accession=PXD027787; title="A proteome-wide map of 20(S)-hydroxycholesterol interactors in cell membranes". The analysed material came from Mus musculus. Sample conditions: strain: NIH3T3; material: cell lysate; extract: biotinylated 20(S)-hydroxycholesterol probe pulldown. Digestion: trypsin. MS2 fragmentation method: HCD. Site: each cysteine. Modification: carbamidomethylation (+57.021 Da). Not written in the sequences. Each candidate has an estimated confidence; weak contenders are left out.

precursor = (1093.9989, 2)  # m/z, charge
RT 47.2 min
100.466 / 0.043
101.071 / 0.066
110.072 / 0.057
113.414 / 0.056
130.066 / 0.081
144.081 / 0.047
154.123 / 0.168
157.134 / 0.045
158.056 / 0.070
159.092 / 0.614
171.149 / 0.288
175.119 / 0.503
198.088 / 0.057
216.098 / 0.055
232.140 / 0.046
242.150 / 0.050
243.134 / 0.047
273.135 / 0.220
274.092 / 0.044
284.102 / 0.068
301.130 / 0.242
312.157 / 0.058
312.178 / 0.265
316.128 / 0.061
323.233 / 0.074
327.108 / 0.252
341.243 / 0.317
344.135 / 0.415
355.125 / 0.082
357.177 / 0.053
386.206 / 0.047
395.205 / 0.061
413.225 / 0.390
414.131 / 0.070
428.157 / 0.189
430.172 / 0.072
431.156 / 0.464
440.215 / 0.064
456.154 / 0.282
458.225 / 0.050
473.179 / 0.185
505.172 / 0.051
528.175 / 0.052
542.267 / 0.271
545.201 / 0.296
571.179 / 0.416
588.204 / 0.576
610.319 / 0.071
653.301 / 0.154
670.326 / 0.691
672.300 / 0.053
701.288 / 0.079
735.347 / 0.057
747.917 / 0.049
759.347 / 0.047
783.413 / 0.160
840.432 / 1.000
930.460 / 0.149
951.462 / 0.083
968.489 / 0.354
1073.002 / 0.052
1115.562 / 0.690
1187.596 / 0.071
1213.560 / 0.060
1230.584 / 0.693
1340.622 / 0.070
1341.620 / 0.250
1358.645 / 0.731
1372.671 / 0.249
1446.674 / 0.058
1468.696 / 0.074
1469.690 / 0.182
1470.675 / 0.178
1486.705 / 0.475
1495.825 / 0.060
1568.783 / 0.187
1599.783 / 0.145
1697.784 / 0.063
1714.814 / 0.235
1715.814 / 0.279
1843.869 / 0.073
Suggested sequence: (+43.01)-NWEDLQQDFQGIQETHR
How sure: 0.80
Precursor neutral mass: 2185.983 Da
Peak identities:
imm. Q 101.071
imm. H 110.072
b1 158.056
imm. W 159.092
y1 175.119
int(LQ) 242.150
y2 312.178
int(WE) 316.128
b2-17 327.108
b2 344.135
int(DLQ) 357.177
y3 413.225
int(WED) 431.156
b3-17 456.154
b3 473.179
y4 542.267
b4-17 571.179
b4 588.204
y5-17 653.301
y5 670.326
b5 701.288
y12-17(2+) 735.347
y6 783.413
y7 840.432
y8-17 951.462
y8 968.489
y9 1115.562
y10-17 1213.560
y10 1230.584
y11-18 1340.622
y11-17 1341.620
y11 1358.645
y12-18 1468.696
y12-17 1469.690
y12 1486.705
y13 1599.783
y14-17 1697.784
y14 1714.814
y14 M+1 1715.814
y15 1843.869